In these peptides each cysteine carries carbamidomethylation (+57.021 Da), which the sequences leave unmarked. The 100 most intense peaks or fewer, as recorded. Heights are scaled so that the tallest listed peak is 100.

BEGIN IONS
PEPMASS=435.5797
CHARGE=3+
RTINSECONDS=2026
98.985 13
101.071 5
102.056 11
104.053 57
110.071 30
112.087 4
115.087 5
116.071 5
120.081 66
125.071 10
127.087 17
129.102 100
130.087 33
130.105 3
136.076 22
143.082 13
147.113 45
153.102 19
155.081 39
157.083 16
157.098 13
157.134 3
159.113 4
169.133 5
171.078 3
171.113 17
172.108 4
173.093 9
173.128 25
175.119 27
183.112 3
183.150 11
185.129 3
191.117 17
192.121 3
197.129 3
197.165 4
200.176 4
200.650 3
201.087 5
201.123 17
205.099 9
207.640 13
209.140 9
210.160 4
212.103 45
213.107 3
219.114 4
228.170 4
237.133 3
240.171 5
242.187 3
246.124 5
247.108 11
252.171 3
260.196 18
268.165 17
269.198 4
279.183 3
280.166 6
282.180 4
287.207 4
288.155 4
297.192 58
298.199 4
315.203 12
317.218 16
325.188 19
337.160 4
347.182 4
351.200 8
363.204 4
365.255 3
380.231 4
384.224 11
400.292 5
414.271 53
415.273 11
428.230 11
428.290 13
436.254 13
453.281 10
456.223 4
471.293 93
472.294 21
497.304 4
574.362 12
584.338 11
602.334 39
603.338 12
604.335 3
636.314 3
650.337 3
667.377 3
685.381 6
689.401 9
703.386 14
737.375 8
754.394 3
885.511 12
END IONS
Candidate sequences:
- KVSLSSTMGPGLK: very high
PTMs: none
Calculated mass: 1303.7170 Da
Precursor mass error: +0.2 ppm
Intensity explained: 53%
Bond coverage: 9 of 12
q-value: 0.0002
From protein: Large ribosomal subunit protein uL1 (rplA, A0A1I7ND19)
Order taken from the database: K1-V2, S5-T7
Fragment ions:
- 104.053: imm M
- 129.102: y1-H2O
- 130.087: y1-NH3
- 130.105: y1-H2O isotope
- 147.113: y1
- 159.113: y3++
- 200.176: a2
- 207.640: y4++
- 210.160: b2-H2O
- 212.103: internal-GPG
- 213.107: internal-GPG isotope
- 228.170: b2
- 242.187: y2-H2O
- 260.196: y2
- 268.165: internal-PGL
- 287.207: a3
- 288.155: internal-SLS
- 297.192: b3-H2O
- 298.199: b3-H2O isotope
- 315.203: b3
- 317.218: y3
- 325.188: internal-GPGL
- 400.292: a4
- 414.271: y4
- 415.273: y4 isotope
- 428.290: b4
- 471.293: y5
- 472.294: y5 isotope
- 497.304: b5-H2O
- 584.338: b6-H2O
- 602.334: y6
- 603.338: y6 isotope
- 685.381: b7-H2O

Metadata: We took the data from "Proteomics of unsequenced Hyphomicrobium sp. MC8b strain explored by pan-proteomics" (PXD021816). Taxonomy: Hyphomicrobium sp. MC8b. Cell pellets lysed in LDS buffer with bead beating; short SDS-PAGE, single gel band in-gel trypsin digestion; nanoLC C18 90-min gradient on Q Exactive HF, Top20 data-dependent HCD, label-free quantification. Experimental condition: strain: MC8b; material: cells; medium: mineral minimal medium; time: exponential phase; genome: PRJEB40967. Digest: trypsin. Recorded on Q Exactive HF.